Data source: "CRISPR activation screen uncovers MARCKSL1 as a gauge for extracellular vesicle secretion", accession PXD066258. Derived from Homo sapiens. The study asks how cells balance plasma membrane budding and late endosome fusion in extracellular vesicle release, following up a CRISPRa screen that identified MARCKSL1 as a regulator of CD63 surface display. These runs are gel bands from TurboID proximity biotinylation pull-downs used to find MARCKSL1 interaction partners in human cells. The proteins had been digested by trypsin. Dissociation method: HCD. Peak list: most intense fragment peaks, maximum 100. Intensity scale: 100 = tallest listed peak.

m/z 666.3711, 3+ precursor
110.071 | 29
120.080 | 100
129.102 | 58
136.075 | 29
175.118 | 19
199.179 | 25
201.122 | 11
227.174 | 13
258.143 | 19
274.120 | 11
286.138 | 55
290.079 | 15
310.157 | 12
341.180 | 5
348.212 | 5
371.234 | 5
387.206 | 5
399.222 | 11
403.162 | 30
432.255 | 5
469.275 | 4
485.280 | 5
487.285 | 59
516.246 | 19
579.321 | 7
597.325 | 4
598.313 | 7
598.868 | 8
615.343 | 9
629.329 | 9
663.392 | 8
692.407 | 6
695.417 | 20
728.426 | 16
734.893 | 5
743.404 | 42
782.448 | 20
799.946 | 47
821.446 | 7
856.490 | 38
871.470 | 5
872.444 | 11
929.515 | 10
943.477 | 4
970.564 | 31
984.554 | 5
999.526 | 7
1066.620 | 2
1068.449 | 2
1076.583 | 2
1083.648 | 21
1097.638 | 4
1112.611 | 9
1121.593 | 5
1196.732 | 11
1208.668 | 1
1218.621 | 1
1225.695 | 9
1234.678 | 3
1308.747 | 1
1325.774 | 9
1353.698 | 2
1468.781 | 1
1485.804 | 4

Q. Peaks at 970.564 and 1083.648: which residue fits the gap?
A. Measured gap 113.084 versus residue mass 113.084: a match to leucine or isoleucine (L/I).

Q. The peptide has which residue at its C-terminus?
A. The residue is lysine (K).

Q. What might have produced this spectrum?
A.
#1 DGIILC[Carbamidomethyl]ELINKLQPGSVK, 0.99

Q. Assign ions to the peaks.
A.
129.102 → y1-H2O
199.179 → int(II-CO)
227.174 → int(II)
258.143 → a3
274.120 → int(LC[Carbamidomethyl])
286.138 → b3
290.079 → int(C[Carbamidomethyl]E)
341.180 → int(PGSV)
387.206 → int(ILC[Carbamidomethyl])
399.222 → b4
403.162 → int(LC[Carbamidomethyl]E)
469.275 → y5-H2O
487.285 → y5
516.246 → int(ILC[Carbamidomethyl]E)
598.313 → y6-NH3
598.868 → y11 2+
615.343 → y6
663.392 → y12 2+
728.426 → y7
734.893 → y13-NH3 2+
743.404 → y13 2+
799.946 → y14 2+
856.490 → y15 2+
970.564 → y9
1066.620 → y10-NH3
1083.648 → y10
1196.732 → y11
1308.747 → y12-NH3
1325.774 → y12
1468.781 → y13-NH3
1485.804 → y13

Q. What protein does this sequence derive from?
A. Calponin-3 (CNN3, Q15417), residues 54 to 71.

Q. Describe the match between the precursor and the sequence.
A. By calculation the m/z is 666.3748, which means an error of -5.6 ppm.

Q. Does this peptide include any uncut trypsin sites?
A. 1, after K11.